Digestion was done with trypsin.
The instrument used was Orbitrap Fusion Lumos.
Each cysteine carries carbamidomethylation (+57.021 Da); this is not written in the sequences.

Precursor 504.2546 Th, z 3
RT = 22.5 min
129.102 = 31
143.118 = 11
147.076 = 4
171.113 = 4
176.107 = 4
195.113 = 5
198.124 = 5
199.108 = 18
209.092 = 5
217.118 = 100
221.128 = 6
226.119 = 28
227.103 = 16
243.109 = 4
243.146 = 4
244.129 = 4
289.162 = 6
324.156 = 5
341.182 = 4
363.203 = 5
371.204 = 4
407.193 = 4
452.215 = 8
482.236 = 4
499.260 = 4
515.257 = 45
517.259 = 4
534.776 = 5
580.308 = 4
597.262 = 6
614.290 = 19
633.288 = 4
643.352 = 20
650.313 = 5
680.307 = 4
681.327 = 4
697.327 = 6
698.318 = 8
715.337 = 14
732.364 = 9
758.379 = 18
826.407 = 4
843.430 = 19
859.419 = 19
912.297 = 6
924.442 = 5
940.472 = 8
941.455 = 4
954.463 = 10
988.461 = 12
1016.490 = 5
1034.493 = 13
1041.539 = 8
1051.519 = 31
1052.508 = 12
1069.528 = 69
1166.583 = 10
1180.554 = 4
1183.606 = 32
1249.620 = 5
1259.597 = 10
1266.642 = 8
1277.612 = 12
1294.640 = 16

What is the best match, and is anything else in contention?
KNQQDTKPEPQPT (confidence 99%)

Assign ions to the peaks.
| m/z | ion |
|---|---|
| 217.118 | y2 |
| 1069.528 | b9 |
| 1051.519 | b9-18 |
| 226.119 | b2-17 |
| 614.290 | b5 |
| 843.430 | b7 |
| 199.108 | y2-18 |
| 227.103 | internal-PE |
| 1294.640 | b11 |
| 715.337 | b6 |
| 1052.508 | b9-17 |
| 1277.612 | b11-17 |
| 1166.583 | b10 |
| 1266.642 | a11 |
| 452.215 | internal-PEPQ |
| 1041.539 | a9 |
| 697.327 | b6-18 |
| 597.262 | b5-17 |
| 650.313 | y6-18 |
| 209.092 | internal-PE-18 |
| 324.156 | internal-PEP |
| 243.146 | b2 |
| 826.407 | b7-17 |
| 482.236 | b4-17 |
| 371.204 | b3 |
| 499.260 | b4 |
| 243.109 | internal-NQ |

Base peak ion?
What appears at m/z 217.118 is y2, namely the last 2 residues (PT), charge 1+.